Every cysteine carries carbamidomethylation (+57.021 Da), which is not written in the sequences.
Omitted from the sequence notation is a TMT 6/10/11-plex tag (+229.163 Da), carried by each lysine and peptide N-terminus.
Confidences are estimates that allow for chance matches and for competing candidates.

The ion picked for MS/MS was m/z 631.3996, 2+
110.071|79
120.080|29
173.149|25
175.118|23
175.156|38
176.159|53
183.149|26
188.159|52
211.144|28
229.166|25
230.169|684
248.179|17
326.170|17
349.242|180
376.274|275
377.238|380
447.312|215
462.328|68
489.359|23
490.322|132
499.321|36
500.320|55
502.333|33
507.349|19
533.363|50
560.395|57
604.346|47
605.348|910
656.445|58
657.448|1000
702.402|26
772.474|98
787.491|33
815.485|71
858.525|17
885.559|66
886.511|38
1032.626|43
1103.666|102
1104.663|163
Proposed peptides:
#1 FIDPLAK (prob. 99%)
Modifications: only the fixed ones
Molecular formula: C55[13C]8H102N10[15N]2O14
Theoretical neutral mass: 1260.7848 Da
Mass error: -0.1 ppm
Intensity explained: 81%
Residues the ladder does not order: none
Fragment matches:
110.071|79 ?
120.080|29 Imm-F
173.149|25 ?
175.118|23 ?
175.156|38 ?
176.159|53 ?
183.149|26 internal PL-CO
188.159|52 ?
211.144|28 internal PL
229.166|25 ?
230.169|684 cleaved tag
248.179|17 ?
326.170|17 internal IDP
349.242|180 a1
376.274|275 y1
377.238|380 b1
447.312|215 y2
462.328|68 a2
489.359|23 ?
490.322|132 b2
499.321|36 ?
500.320|55 ?
502.333|33 ?
507.349|19 ?
533.363|50 ?
560.395|57 y3
604.346|47 ?
605.348|910 b3
656.445|58 ?
657.448|1000 y4
702.402|26 b4
772.474|98 y5
787.491|33 a5
815.485|71 b5
858.525|17 ?
885.559|66 y6
886.511|38 ?
1032.626|43 ?
1103.666|102 ?
1104.663|163 ?

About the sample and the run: Organism of origin: Homo sapiens. Sample conditions: strain: A549; material: cells; time: 3 days after transfection; medium: DMEM with 10% fetal calf serum; mixed conditions: siControl and siKMT9alpha knock-down, 4 replicates each. Digestion was done with trypsin. Mass spectrometer: Q Exactive. Fragmentation method: HCD.